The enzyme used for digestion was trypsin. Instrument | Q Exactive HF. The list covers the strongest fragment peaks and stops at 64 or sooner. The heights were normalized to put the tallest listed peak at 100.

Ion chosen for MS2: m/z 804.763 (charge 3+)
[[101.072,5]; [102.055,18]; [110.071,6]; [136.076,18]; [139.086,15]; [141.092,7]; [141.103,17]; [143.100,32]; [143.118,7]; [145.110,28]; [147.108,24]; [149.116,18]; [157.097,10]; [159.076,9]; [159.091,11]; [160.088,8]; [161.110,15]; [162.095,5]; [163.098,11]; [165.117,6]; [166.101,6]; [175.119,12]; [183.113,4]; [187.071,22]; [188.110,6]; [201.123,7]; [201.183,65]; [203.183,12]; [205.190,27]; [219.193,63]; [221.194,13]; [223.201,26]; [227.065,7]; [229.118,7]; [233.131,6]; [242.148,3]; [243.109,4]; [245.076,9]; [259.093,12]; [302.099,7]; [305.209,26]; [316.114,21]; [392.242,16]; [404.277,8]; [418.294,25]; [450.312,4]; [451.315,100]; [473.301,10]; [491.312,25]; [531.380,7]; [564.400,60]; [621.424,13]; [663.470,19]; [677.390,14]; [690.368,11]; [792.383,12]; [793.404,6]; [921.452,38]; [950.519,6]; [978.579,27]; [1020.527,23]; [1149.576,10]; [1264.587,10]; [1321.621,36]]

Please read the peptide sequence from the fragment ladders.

Neutral mass 2411.267 Da (precursor m/z 804.763, 3+).

From a start of water plus a proton (19.018), the y ions read from the C-terminal end:
y1 451.315: +432.297 = K(+304.21)
y2 564.400: +113.085 = L/I
y3 663.470: +99.070 = V
y? 978.579: +315.109 = perhaps E + W (order unknown)
MH+ - last y ion: 1433.70 = a gap of unknown composition

Reading the b ions from the N-terminus, with a proton (1.007) as the start:
b1 392.242: +391.235 = S with the terminal +304.21
b2 491.312: +99.070 = V
b3 677.390: +186.078 = W
b5 921.452: +244.062 = perhaps D + E (order unknown)
b6 1020.527: +99.075 = V
b7 1149.576: +129.049 = E
b8 1264.587: +115.011 = D
b9 1321.621: +57.034 = G

Joining the ladders at b 1321.621 and y 978.579: 113.08 = L/I

From these steps alone: [+304.2054]-SVW{244.062}VEDGL{315.109}VLK[+304.2054]. Leu and Ile weigh the same, so both are written L.

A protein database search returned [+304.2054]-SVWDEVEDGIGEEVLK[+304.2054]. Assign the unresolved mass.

DE weighs 244.070, for the gap of 244.062.
GEE weighs 315.107, for the gap of 315.109.
Total: 2411.268 Da calculated, 2411.267 Da from the precursor.

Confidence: 99%
Fragment annotation:
102.055	imm. E
159.091	imm. W
302.099	internal-EDG
305.209	cleaved tag
316.114	internal-GEE
392.242	b1
451.315	y1
473.301	b2-H2O
491.312	b2
564.400	y2
663.470	y3
677.390	b3
921.452	b5
978.579	y6
1020.527	b6
1149.576	b7
1264.587	b8
1321.621	b9